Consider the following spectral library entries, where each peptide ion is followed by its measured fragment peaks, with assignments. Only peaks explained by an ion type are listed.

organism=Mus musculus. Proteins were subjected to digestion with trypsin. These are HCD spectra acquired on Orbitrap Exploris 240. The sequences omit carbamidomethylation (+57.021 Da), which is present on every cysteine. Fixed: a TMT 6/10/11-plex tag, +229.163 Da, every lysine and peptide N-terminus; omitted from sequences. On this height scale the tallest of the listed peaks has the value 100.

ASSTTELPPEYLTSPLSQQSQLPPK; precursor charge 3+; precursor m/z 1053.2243
[136.074,6] immonium Y
[183.146,6] internal LP-CO
[185.089,2] internal SP
[195.109,2] internal PP
[198.084,2] internal SQ-H2O
[199.104,1] internal PE-CO
[211.141,5] internal LP
[216.095,6] internal SQ
[227.099,2] internal PE
[230.166,10] tag ion
[280.161,2] internal SPL-H2O
[285.690,2] y3²⁺
[293.109,2] internal EY
[298.171,4] internal SPL
[301.203,2] b1
[324.150,13] internal PPE
[326.141,4] internal SQQ-H2O
[329.177,1] internal LSQ
[344.150,4] internal SQQ
[376.270,46] y1
[388.236,1] b2
[390.159,3] internal PEY
[426.228,3] internal PLSQ
[473.321,28] y2
[475.263,3] b3
[487.211,11] internal PPEY
[552.362,4] y3-H2O
[554.284,4] internal PLSQQ
[570.372,100] y3
[576.312,4] b4
[600.294,5] internal PPEYL
[641.316,3] internal PLSQQS
[649.362,1] a5
[659.345,2] b5-H2O
[677.354,8] b5
[683.454,14] y4
[701.338,3] internal PPEYLT
[778.400,11] a6
[788.380,6] b6-H2O
[806.395,65] b6
[811.508,1] y5
[891.483,9] a7
[898.538,6] y6
[901.466,3] b7-H2O
[919.478,83] b7
[1016.532,5] b8
[1026.598,2] y7
[1242.613,5] b10
[1405.686,4] b11
[1518.766,1] b12
[1519.772,2] b12+i
[1706.848,1] b14
Estimated confidence: 0.99

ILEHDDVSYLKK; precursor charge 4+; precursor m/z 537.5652
[110.070,100] immonium H
[230.166,25] tag ion
[315.255,6] a1
[343.248,8] b1
[367.265,7] y2²⁺
[376.270,19] y1
[419.231,18] b5²⁺
[423.806,9] y3²⁺
[456.331,25] b2
[476.743,46] b6²⁺
[505.335,13] y4²⁺
[548.850,28] y5²⁺
[557.377,9] a3
[560.786,10] b8-H2O²⁺
[585.371,73] b3
[598.384,19] y6²⁺
[655.897,22] y7²⁺
[713.412,7] y8²⁺
[713.909,12] y8²⁺+i
Estimated confidence: 0.99

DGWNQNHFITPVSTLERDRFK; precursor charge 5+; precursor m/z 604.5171
[110.070,85] immonium H
[120.079,100] immonium F
[159.089,10] immonium W
[230.166,48] tag ion
[233.161,16] internal FI-CO
[252.106,7] internal NH
[257.136,11] internal HF-CO
[261.156,8] internal FI
[285.130,6] internal HF
[340.221,11] y3²⁺
[376.270,37] y1
[402.212,14] b2
[526.296,26] y11³⁺
[526.630,37] y11³⁺+i
[532.733,14] b7-NH3²⁺
[541.246,22] b7²⁺
[559.979,27] y12³⁺
[588.289,26] b3
[597.673,19] y13³⁺
[606.266,6] b8-NH3²⁺
[606.767,8] b8-NH3²⁺+i
[614.782,14] b8²⁺
[646.695,16] y14³⁺
[662.810,6] b9-NH3²⁺
[679.432,11] y3
[682.368,39] y9-NH3²⁺
[690.883,19] y9²⁺
[702.329,29] b4
[712.838,6] b10-H2O²⁺
[721.841,9] b10²⁺
[731.904,9] y10-NH3²⁺
[740.416,8] y10²⁺
[780.425,25] y11-NH3²⁺
[788.941,33] y11²⁺
[789.442,37] y11²⁺+i
[830.387,16] b5
[830.954,12] y12-NH3²⁺
[839.462,19] y12²⁺
[896.005,13] y13²⁺
[916.429,8] a6
[927.404,7] b6-NH3
[944.424,35] b6
[969.539,7] y14²⁺
Estimated confidence: 0.99

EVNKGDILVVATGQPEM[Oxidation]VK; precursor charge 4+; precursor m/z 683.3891
[143.116,1] internal VA-CO
[155.079,1] internal AT-H2O
[159.074,4] internal TG
[171.110,3] internal VA
[173.090,3] internal AT
[186.084,2] internal GQ
[199.105,11] internal PE-CO
[227.099,11] internal PE
[230.166,11] tag ion
[287.131,2] internal TGQ
[359.207,3] b1
[374.133,6] internal PEM[Oxidation]
[376.270,28] y1
[392.737,6] y5-CH4SO²⁺
[424.735,16] y5²⁺
[458.275,2] b2
[465.285,2] b4²⁺
[475.337,19] y2
[479.758,1] y6-H2O²⁺
[493.798,1] b5²⁺
[551.311,65] b6²⁺
[558.373,19] y3-CH4SO
[607.852,54] b7²⁺
[622.370,14] y3
[664.393,100] b8²⁺
[687.413,10] y4-CH4SO
[713.925,81] b9²⁺
[733.401,2] y4-H2O
[751.410,7] y4
[763.459,28] b10²⁺
[784.464,30] y5-CH4SO
[798.978,12] b11²⁺
[840.495,3] b12-H2O²⁺
[848.461,16] y5
[869.006,2] b13-H2O²⁺
[878.011,1] b13²⁺
[1101.612,4] b6
[1214.697,2] b7
[1327.778,3] b8
[1426.845,3] b9
Estimated confidence: 0.99